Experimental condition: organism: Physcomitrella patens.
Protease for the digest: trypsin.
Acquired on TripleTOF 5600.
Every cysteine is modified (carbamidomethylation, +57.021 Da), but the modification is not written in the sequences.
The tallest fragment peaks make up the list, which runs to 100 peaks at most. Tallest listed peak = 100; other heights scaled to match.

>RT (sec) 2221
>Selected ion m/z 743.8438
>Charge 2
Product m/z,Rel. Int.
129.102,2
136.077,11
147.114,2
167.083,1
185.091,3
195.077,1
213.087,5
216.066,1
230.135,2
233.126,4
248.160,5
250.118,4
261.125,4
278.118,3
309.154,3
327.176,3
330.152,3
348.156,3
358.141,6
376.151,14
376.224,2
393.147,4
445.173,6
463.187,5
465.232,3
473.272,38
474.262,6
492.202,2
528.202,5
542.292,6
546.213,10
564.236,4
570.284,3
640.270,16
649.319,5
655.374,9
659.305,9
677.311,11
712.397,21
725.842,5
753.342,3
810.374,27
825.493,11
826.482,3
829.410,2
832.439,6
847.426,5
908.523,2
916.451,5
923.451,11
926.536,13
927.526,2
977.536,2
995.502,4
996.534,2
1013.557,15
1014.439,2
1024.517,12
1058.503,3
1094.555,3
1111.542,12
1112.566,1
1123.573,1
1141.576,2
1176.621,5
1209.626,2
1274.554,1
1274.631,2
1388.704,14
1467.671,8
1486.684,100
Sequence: DPYSTLGLS[Phospho]PGATK
P(correct): 99%
Mods: phosphorylation on S9
Elemental formula: C62H100N15O25P
Calculated mass: 1485.6752 Da
Backbone bonds with an ion: 11 of 13
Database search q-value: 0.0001
Observed mass: 1485.673 Da
Residues whose order the peaks leave open: D1-P2, G11-A12
Marked peaks:
- 1486.684: parent
- 473.272: y5
- 810.374: y8
- 712.397: y8-H3PO4
- 640.270: y6
- 1013.557: y11-H3PO4
- 376.151: b3
- 926.536: y10-H3PO4
- 1111.542: y11
- 1024.517: y10
- 677.311: b6
- 136.077: immonium Y
- 825.493: y9-H3PO4
- 923.451: y9
- 546.213: b5-H2O
- 655.374: y7-H3PO4
- 659.305: b6-H2O
- 358.141: b3-H2O
- 445.173: b4-H2O
- 542.292: y6-H3PO4
- 847.426: b8
- 248.160: y2
- 213.087: b2
- 463.187: b4
- 916.451: b9-H3PO4
- 1176.621: y12-H3PO4
- 649.319: a6
- 261.125: int PY
- 564.236: b5
- 185.091: a2
- 348.156: a3
- 753.342: y7
- 465.232: int YSTL
- 147.114: y1
- 829.410: b8-H2O
- 129.102: y1-H2O
- 376.224: y4
- 195.077: b2-H2O